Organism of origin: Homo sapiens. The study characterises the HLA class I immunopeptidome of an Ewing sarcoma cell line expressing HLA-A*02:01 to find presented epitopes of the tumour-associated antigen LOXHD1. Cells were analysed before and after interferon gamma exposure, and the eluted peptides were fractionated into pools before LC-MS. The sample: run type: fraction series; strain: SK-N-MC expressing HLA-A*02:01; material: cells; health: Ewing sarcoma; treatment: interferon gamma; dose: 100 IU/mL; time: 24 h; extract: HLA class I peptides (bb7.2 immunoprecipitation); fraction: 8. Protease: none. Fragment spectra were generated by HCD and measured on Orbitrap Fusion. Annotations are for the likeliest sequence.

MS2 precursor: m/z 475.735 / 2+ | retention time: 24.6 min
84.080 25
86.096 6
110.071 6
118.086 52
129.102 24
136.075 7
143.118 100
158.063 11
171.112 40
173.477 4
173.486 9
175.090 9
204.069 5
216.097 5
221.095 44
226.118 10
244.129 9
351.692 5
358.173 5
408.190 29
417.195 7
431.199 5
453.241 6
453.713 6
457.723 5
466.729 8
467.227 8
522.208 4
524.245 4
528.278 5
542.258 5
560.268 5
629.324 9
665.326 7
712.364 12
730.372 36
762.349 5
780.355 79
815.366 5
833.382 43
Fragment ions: 118.09 = y(1); 221.10 = y(2); 665.33 = y(6); 780.36 = y(7); 171.11 = b(2); 528.28 = b(5); 629.32 = b(6); 730.37 = b(7); 833.38 = b(8); 417.20 = b(8)^2+; 762.35 = y(7)-18; 712.36 = b(7)-18; 815.37 = b(8)-18; 408.19 = b(8)-18^2+; 143.12 = a(2); 466.73 = precursor-18^2+; 216.10 = NT internal; 244.13 = DK internal; 358.17 = DKN internal; 84.08 = immonium K-17; 467.23 = precursor-18^2+ isotope
Leading candidate: AVDKNTTCV (high)
Theoretical neutral mass: 949.4539 Da; Explained intensity: 80%; Cleavages seen: 6 of 8; From protein: Protein fem-1 homolog C (FEM1C, Q96JP0); Position in protein: 489-497; Measured neutral mass: 949.455 Da; Order taken from the database: A1-V2, K4-N5